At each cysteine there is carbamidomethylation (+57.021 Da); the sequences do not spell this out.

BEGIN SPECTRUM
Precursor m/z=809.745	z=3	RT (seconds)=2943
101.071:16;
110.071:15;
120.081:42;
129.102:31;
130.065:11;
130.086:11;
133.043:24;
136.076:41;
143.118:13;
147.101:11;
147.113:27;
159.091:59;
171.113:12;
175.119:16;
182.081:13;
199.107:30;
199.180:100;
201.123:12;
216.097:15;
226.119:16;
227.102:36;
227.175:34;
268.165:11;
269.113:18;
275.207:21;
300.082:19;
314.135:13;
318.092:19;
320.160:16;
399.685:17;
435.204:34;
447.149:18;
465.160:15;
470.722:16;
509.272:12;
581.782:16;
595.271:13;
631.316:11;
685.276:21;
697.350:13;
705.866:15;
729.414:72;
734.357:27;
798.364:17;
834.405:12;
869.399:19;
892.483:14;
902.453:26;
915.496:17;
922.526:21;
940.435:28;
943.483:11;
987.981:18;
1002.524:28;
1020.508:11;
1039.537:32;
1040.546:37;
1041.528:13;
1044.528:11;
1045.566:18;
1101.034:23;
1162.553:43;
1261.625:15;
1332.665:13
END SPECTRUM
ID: LLPESANGELAAVCSWPDEIKK, 90%
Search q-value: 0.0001; Precursor neutral mass: 2426.213 Da
Identified fragments:
| m/z | ion |
|---|---|
| 147.11 | y1+ |
| 275.21 | y2+ |
| 729.41 | y6+ |
| 915.50 | y7+ |
| 1002.52 | y8+ |
| 1162.55 | y9+ |
| 581.78 | y9++ |
| 1261.63 | y10+ |
| 631.32 | y10++ |
| 1332.67 | y11+ |
| 987.98 | y18++ |
| 1101.03 | y20++ |
| 734.36 | y20+++ |
| 227.18 | b2+ |
| 129.10 | y1-H2O+ |
| 130.09 | y1-NH3+ |
| 199.18 | a2+ |
| 314.14 | internal-PES |
| 133.04 | C(cam) immonium |
| 159.09 | W immonium |

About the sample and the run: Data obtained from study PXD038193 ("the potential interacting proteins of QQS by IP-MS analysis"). The material is from Arabidopsis thaliana. Sample conditions: material: anthers; time: flower stage 12-15; genotype: wild type; extract: anti-FLAG immunoprecipitation. Protein cleavage by trypsin. Which instrument and fragmentation? LTQ and HCD.